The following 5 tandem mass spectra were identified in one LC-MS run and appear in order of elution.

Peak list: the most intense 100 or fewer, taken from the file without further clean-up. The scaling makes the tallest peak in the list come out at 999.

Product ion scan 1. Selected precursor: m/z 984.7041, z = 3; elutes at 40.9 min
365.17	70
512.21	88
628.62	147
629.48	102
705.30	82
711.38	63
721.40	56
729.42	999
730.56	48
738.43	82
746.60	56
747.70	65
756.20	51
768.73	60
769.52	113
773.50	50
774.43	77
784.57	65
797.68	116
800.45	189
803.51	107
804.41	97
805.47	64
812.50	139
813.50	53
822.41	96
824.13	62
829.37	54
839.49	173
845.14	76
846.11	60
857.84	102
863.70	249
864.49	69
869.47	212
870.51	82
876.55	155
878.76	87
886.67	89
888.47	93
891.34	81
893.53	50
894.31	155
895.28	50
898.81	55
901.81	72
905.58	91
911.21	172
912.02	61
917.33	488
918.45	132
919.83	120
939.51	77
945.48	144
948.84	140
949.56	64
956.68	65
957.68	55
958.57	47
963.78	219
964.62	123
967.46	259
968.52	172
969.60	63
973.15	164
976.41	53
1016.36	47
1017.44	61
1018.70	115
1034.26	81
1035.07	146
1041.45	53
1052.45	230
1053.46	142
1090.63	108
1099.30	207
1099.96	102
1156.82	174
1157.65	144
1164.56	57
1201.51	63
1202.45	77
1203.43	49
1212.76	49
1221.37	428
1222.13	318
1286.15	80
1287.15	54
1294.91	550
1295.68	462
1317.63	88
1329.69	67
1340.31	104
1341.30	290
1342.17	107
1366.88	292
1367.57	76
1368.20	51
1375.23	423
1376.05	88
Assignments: 365.17 [y2]; 512.21 [y3]; 756.20 [y5]; 773.50 [y11 2+]; 774.43 [b6]; 876.55 [b14 2+]; 888.47 [b7 or y13 2+]; 1017.44 [b8]; 1041.45 [y7]; 1099.30 [b17 2+]; 1156.82 [b18 2+]; 1201.51 [y8]; 1221.37 [b19 2+]; 1294.91 [b20 2+]
Call: RTC[+57.0215]QDINEC[+57.0215]ETTNEC[+57.0215]REDEM[+15.9949]C[+57.0215]W
Probability: 0.99
Alternative assignments: nothing close

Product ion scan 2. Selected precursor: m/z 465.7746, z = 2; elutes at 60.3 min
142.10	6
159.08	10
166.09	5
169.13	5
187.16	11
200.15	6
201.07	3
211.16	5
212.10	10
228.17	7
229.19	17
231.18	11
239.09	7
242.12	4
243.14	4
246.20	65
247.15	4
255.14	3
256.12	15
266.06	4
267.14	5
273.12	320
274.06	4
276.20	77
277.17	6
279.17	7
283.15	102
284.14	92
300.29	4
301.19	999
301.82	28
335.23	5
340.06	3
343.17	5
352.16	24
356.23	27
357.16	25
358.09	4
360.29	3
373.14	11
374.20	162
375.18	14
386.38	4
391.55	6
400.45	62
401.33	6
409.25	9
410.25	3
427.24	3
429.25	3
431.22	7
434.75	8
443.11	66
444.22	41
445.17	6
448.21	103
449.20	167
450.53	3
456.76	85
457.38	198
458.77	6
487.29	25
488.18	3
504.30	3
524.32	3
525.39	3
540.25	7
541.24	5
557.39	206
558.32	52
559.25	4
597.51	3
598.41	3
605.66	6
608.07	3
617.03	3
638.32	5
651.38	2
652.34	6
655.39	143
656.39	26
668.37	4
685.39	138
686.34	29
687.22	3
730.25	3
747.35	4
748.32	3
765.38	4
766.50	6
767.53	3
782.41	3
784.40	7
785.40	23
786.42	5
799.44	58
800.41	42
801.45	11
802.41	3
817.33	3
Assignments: 246.20 [y2]; 276.20 [b2]; 374.20 [y3]; 375.18 [y3 iso1]; 444.22 [b4]; 445.17 [b4 iso1]; 456.76 [prec-H2O 2+]; 487.29 [y4]; 488.18 [y4 iso1]; 557.39 [b5]; 655.39 [y6]; 656.39 [y6 iso1]; 685.39 [b6]; 686.34 [b6 iso1]; 785.40 [y7-NH3]; 786.42 [y7-NH3 iso1]; 799.44 [b7]
Call: KFPAIQNL
Probability: 0.99
Alternative assignments: nothing close

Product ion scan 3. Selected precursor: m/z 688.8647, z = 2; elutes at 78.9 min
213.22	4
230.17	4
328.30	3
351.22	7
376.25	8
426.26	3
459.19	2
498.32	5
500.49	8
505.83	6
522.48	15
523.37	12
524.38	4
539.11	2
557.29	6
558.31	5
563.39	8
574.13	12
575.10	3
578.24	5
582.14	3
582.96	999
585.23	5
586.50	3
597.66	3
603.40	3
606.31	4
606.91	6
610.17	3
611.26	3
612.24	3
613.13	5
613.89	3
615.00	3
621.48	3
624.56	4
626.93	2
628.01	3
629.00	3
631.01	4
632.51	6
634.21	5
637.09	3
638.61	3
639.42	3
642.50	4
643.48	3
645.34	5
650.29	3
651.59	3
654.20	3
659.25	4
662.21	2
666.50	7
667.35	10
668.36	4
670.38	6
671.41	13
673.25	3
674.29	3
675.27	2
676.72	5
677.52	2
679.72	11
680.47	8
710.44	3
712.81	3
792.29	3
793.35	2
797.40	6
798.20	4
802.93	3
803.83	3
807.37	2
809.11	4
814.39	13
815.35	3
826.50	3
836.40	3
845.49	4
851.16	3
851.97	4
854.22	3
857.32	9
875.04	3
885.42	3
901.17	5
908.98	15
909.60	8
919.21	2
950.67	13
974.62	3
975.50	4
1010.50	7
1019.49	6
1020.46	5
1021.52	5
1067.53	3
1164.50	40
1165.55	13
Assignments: 582.96 [y11 2+]; 1164.50 [y11]; 1165.55 [y11 iso1]
Call: LVPGPVFGSKDNF
Probability: 0.90
Alternative assignments: nothing close

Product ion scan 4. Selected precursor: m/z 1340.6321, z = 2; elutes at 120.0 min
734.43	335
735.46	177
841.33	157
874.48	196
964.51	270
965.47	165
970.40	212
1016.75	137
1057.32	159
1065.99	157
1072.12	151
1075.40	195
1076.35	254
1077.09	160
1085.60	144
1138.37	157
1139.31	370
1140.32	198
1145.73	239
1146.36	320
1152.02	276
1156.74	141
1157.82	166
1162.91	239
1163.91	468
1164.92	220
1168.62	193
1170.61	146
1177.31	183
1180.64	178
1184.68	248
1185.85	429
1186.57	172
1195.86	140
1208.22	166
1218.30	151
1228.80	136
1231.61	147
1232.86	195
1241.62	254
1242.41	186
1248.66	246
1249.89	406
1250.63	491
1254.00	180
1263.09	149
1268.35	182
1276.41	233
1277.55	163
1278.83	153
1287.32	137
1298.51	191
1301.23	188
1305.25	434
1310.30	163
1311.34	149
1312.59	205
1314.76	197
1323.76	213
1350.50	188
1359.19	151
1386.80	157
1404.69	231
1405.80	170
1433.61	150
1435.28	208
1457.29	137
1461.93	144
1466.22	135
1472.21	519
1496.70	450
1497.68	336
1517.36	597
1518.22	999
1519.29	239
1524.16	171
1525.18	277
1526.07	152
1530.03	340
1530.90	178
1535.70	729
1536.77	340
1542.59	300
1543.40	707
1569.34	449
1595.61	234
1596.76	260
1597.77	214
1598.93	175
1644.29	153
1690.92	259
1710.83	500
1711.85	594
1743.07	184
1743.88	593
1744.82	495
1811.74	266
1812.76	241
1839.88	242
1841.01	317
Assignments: 841.33 [y6]; 970.40 [y7]; 1085.60 [b10]; 1184.68 [b11]; 1185.85 [b20 2+]; 1323.76 [b12-NH3]; 1496.70 [y11]; 1497.68 [y11 iso1]; 1595.61 [y12]; 1596.76 [y12 iso1]; 1710.83 [y13]; 1711.85 [y13 iso1]; 1811.74 [y14]; 1812.76 [y14 iso1]; 1839.88 [b16]; 1841.01 [b16 iso1]
Call: ISNLEAQITDVRQEIEC[+57.0215]QNQEY
Probability: 0.90
Alternative assignments: nothing close

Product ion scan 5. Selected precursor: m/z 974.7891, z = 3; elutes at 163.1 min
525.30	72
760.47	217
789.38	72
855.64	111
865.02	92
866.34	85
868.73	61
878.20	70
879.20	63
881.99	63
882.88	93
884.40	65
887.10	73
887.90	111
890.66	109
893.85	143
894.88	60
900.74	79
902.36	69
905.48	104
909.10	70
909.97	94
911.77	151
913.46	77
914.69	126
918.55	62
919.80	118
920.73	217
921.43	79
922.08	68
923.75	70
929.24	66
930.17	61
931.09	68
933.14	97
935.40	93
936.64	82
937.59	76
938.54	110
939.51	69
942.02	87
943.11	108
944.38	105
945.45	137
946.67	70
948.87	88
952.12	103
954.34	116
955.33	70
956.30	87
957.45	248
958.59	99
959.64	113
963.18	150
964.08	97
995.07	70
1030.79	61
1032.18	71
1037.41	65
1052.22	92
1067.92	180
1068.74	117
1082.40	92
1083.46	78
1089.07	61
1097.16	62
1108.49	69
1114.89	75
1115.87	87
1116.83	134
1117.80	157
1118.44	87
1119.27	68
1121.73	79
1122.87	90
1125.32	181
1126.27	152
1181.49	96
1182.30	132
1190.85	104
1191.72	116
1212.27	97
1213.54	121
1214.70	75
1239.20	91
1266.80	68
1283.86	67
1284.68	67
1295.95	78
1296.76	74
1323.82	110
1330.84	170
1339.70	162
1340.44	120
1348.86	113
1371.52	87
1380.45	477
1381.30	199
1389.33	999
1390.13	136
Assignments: 525.30 [b5-H2O]; 789.38 [b7]; 855.64 [y15 2+ or b16-H2O 2+]; 935.40 [y8]; 1082.40 [y9]; 1083.46 [y9 iso1]; 1125.32 [y20 2+]; 1190.85 [y21 2+]; 1213.54 [b11]; 1214.70 [b11 iso1]; 1283.86 [y23 2+]; 1380.45 [b25-NH3 2+]
Call: NIESVMDPIDVKISDAIM[+15.9949]NMQDNSVQ
Probability: 0.85
Alternative assignments: NIESVMDPIDVKISDAIMNM[+15.9949]QDNSVQ, 0.15

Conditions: In terms of species, the sample is from Homo sapiens. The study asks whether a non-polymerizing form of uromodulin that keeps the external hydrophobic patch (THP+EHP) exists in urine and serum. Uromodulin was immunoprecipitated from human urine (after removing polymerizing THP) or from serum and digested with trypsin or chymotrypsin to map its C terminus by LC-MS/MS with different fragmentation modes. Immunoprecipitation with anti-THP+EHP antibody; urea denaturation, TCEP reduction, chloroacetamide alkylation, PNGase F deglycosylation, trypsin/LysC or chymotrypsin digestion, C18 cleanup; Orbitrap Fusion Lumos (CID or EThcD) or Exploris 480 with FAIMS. The sample: method: Orbitrap Fusion Lumos, chymotrypsin digest, CID. Proteolysis was carried out with chymotrypsin. Fragmented by CID. Fragment masses are of low resolution, good to about 0.5 m/z.